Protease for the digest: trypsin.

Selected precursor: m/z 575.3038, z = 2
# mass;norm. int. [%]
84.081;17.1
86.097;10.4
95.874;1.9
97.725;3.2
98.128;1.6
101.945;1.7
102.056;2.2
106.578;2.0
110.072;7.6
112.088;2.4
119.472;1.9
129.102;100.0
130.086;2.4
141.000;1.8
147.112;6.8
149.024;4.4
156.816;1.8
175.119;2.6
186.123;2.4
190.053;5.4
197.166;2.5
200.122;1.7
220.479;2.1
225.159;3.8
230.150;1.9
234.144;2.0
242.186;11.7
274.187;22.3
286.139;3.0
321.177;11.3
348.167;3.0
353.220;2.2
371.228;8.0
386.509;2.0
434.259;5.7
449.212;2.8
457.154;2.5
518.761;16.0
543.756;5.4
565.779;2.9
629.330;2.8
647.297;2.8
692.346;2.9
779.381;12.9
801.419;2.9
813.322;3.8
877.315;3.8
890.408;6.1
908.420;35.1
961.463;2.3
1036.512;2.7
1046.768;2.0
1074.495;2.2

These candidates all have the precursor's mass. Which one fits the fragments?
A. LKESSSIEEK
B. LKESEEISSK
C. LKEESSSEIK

(B)
Matched b and y ions stand at 8 for A, 11 for B and 8 for C.

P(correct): 0.99
Peaks accounted for: 147.112: y1 +K | 234.144: y2 +S | 321.177: y3 +S | 434.259: y4 +I | 692.346: y6 +EE | 779.381: y7 +S | 908.420: y8 +E | 1036.512: y9 +K | 518.761: y9^2 | 242.186: b2 +LK | 371.228: b3 +E | 129.102: y1-H2O | 130.086: y1-NH3 | 890.408: y8-H2O | 225.159: b2-NH3 | 353.220: b3-H2O | 84.081: immonium K-NH3 | 86.097: immonium L/I | 102.056: immonium E